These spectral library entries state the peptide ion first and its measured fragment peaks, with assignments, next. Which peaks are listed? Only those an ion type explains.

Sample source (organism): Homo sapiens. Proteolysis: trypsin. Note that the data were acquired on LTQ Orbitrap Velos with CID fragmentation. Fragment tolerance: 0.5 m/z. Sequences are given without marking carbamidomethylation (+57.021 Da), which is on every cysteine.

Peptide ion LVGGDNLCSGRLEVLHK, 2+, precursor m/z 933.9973
m/z=397.28 | RelativeIntensity=14 | annotation=y3
m/z=496.31 | RelativeIntensity=16 | annotation=y4
m/z=686.45 | RelativeIntensity=18 | annotation=b13++
m/z=713.56 | RelativeIntensity=58 | annotation=y12++
m/z=770.81 | RelativeIntensity=15 | annotation=y13++
m/z=792.56 | RelativeIntensity=14 | annotation=b15++
m/z=799.55 | RelativeIntensity=11 | annotation=y14++
m/z=828.07 | RelativeIntensity=19 | annotation=y15++
m/z=861.20 | RelativeIntensity=94 | annotation=b16++
m/z=877.76 | RelativeIntensity=14 | annotation=y16++
m/z=1038.65 | RelativeIntensity=22 | annotation=y9
m/z=1181.65 | RelativeIntensity=11 | annotation=y10-NH3
m/z=1198.64 | RelativeIntensity=25 | annotation=y10
m/z=1371.68 | RelativeIntensity=45 | annotation=b13
m/z=1372.67 | RelativeIntensity=21 | annotation=b13 isotope
m/z=1470.80 | RelativeIntensity=43 | annotation=b14
m/z=1471.75 | RelativeIntensity=25 | annotation=b14 isotope
m/z=1555.83 | RelativeIntensity=15 | annotation=a15
m/z=1583.71 | RelativeIntensity=100 | annotation=b15
m/z=1584.83 | RelativeIntensity=79 | annotation=b15 isotope
ID confidence: 99%

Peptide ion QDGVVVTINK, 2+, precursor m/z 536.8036
m/z=226.04 | RelativeIntensity=9 | annotation=b2-H2O
m/z=261.06 | RelativeIntensity=14 | annotation=y2
m/z=337.21 | RelativeIntensity=20 | annotation=y6++
m/z=374.25 | RelativeIntensity=11 | annotation=y3
m/z=382.18 | RelativeIntensity=14 | annotation=b4-H2O
m/z=383.18 | RelativeIntensity=32 | annotation=b4-NH3
m/z=400.22 | RelativeIntensity=12 | annotation=b4
m/z=475.24 | RelativeIntensity=68 | annotation=y4
m/z=476.38 | RelativeIntensity=12 | annotation=y4 isotope
m/z=481.38 | RelativeIntensity=17 | annotation=b5-H2O
m/z=482.24 | RelativeIntensity=36 | annotation=b5-NH3
m/z=499.35 | RelativeIntensity=13 | annotation=b5
m/z=574.38 | RelativeIntensity=81 | annotation=y5
m/z=575.46 | RelativeIntensity=17 | annotation=y5 isotope
m/z=580.34 | RelativeIntensity=17 | annotation=b6-H2O
m/z=581.35 | RelativeIntensity=19 | annotation=b6-NH3
m/z=673.44 | RelativeIntensity=100 | annotation=y6
m/z=674.48 | RelativeIntensity=33 | annotation=y6 isotope
m/z=829.59 | RelativeIntensity=25 | annotation=y8
m/z=830.60 | RelativeIntensity=11 | annotation=y8 isotope
m/z=908.60 | RelativeIntensity=23 | annotation=b9-H2O
m/z=909.57 | RelativeIntensity=11 | annotation=b9-H2O isotope
ID confidence: 99%